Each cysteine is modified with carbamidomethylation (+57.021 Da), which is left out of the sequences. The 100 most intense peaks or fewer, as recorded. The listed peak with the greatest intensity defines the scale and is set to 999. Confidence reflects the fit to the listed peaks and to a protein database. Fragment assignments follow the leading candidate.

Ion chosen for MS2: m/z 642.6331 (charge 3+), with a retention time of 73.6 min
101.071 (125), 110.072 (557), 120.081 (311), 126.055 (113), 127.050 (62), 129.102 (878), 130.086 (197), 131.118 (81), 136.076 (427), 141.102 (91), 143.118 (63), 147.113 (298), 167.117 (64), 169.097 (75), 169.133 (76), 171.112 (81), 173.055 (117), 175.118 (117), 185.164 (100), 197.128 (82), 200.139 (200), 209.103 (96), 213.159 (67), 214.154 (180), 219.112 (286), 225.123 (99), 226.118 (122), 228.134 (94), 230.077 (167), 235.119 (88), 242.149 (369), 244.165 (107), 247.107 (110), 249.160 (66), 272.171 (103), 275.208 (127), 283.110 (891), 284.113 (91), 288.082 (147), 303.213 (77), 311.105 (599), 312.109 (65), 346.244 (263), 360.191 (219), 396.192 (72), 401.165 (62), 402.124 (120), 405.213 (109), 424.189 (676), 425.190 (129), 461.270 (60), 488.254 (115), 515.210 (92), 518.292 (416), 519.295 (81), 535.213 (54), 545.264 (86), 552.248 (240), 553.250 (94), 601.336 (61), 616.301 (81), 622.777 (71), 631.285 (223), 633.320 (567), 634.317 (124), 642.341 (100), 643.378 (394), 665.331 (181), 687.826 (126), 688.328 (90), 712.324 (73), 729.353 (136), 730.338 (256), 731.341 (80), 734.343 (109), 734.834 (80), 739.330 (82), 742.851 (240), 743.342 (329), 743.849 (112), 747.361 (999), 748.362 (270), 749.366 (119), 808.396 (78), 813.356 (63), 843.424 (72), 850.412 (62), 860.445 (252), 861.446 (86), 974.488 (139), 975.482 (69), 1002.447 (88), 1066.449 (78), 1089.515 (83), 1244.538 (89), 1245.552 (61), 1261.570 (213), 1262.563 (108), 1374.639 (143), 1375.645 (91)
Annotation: 747.36 is y7, 283.11 is a2, 129.10 is y1-H2O, 424.19 is b3, 311.11 is b2, 633.32 is y6, 136.08 is Y immonium, 518.29 is y5, 242.15 is int. IQ, 743.34 is y14-NH3++, 147.11 is y1, 748.36 is y7 isotope, 346.24 is y3, 730.34 is y7-NH3, 860.45 is y8, 742.85 is y14-H2O++, 552.25 is b4, 631.29 is y12++, 360.19 is b3-CH4SO, 1261.57 is y12, 200.14 is int. AK, 130.09 is y1-NH3, 665.33 is b5, 214.15 is int. IQ-CO, 230.08 is int. DN, 288.08 is int. GDD, 1374.64 is y13, 974.49 is y9, 729.35 is y7-H2O, 425.19 is b3 isotope, 275.21 is y2, 687.83 is y13++, 101.07 is Q immonium, 634.32 is y6 isotope, 402.12 is int. GDDN, 749.37 is y7 2nd isotope, 173.06 is int. GD, 743.85 is y14-NH3++ isotope, 247.11 is b2-CH4SO, 405.21 is int. YIQ, 1262.56 is y12 isotope, 228.13 is int. NL, 553.25 is b4 isotope, 284.11 is a2 isotope, 1375.65 is y13 isotope, 688.33 is y13++ isotope, 1244.54 is y12-NH3, 1002.45 is b9-CH4SO, 545.26 is y10++, 861.45 is y8 isotope, 1089.52 is y10, 171.11 is int. LG, 519.30 is y5 isotope, 731.34 is y7-NH3 isotope, 1066.45 is b9, 808.40 is y15++, 396.19 is a3, 843.42 is y8-NH3, 622.78 is y12-NH3++, 312.11 is b2 isotope, 143.12 is int. LG-CO, 401.17 is int. LGDD, 601.34 is b5-CH4SO, 1245.55 is y12-NH3 isotope, 461.27 is y4
Top candidate: M[+15.9949]YIQLGDDNLNDGDAKK (99%)
Theoretical neutral mass: 1924.8837 Da | Precursor mass error: -3.2 ppm | Intensity explained: 76% | Backbone bonds with an ion: 14 of 16 | From protein: AAEL000318-PA (AaeL_AAEL000318, Q17PF6) | Protein positions: 211-227 | Stretches of unproven order: M1-Y2, G6-D7

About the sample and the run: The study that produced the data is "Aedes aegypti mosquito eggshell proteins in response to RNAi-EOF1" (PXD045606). The sample was prepared from Aedes aegypti aegypti. Sample details: material: eggshell from mature ovarian follicles; extract: 6 M guanidine hydrochloride extraction, gel band; time: 4 days after blood meal. Digestion enzyme: trypsin. Spectra were acquired on Q Exactive Plus.